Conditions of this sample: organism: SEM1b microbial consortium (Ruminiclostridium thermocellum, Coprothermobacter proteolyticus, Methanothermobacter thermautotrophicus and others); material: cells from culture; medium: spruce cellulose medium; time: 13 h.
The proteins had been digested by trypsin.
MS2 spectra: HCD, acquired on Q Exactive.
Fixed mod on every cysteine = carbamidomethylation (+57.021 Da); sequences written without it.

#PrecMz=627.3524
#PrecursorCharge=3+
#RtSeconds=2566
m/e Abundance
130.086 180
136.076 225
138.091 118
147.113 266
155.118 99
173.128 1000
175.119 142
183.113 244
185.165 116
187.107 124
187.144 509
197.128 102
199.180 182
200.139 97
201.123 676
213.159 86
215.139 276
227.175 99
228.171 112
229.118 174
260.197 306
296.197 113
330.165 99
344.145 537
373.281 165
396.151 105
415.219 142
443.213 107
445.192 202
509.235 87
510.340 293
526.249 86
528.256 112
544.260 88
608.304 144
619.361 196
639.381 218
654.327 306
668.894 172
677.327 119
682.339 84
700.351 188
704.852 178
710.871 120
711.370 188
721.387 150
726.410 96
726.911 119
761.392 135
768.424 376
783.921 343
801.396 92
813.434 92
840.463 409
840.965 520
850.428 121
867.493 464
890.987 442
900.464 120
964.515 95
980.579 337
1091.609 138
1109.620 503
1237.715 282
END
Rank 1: not identified
Neutral mass: 1879.035 Da